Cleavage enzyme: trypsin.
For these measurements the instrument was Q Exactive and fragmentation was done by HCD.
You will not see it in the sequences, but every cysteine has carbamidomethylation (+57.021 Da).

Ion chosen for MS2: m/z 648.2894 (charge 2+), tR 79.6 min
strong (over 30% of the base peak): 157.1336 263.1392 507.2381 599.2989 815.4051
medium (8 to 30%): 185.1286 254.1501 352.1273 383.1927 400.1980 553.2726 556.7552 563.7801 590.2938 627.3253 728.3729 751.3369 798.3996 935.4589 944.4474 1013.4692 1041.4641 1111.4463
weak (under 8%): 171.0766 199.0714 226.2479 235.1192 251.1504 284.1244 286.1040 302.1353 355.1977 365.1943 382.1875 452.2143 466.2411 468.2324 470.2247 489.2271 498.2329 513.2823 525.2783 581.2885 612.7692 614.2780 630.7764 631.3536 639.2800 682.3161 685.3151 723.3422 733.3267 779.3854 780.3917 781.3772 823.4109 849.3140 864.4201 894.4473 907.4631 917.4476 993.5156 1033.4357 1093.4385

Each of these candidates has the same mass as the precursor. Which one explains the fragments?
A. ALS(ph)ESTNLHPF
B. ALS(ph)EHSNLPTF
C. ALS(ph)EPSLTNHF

The answer is ALS(ph)ESTNLHPF, option A. Matched b and y ions: 12 for A, 6 for B and 6 for C.

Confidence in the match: firm, 99%
Annotated peaks: 263.14 y2, 400.20 y3, 513.28 y4, 627.33 y5, 728.37 y6, 815.41 y7, 944.45 y8, 1111.45 y9, 612.77 y10 2+, 185.13 b2, 352.13 b3, 1033.44 b9, 382.19 y3-H2O, 1013.47 y9-H3PO4, 1093.44 y9-H2O, 507.24 y9-H3PO4 2+, 563.78 y10-H3PO4 2+, 254.15 b3-H3PO4, 383.19 b4-H3PO4, 470.22 b5-H3PO4, 685.32 b7-H3PO4, 798.40 b8-H3PO4, 935.46 b9-H3PO4, 468.23 b9-H3PO4 2+, 157.13 a2, 599.30 prec-H3PO4 2+, 639.28 prec-H2O 2+, 235.12 int HP, 251.15 int LH, 365.19 int NLH, 466.24 int TNLH